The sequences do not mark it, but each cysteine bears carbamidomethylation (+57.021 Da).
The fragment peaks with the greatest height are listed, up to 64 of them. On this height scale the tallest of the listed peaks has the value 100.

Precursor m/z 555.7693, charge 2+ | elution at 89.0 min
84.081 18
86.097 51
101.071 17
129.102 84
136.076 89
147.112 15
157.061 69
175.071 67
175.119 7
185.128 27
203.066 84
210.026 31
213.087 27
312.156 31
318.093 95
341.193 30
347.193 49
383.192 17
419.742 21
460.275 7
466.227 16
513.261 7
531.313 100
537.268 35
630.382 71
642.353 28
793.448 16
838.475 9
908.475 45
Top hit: SDDYVAIAEK
Match confidence: almost certain
Chemical formula: C48H75N11O19
Theoretical neutral mass: 1109.5241 Da
Intensity explained: 70%
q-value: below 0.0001
Source protein: Phosphoserine aminotransferase (serC, Q88M07)
Order taken from the database: S1-D2, A8-E9
Ions assigned: 147.11 (y1), 347.19 (y3), 460.28 (y4), 531.31 (y5), 630.38 (y6), 793.45 (y7), 908.48 (y8), 203.07 (b2), 318.09 (b3), 129.10 (y1-H2O), 175.07 (a2), 185.13 (int. AI), 84.08 (immonium K-NH3), 86.10 (immonium L/I), 136.08 (immonium Y)

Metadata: Derived from Pseudomonas putida KT2440. The sample: strain: PaW85 (KT2440 isogenic); material: whole cells; genotype: wild type; medium: M9 glucose + casamino acids; time: mid-log phase. Digestion protease: trypsin. Which instrument? LTQ Orbitrap XL.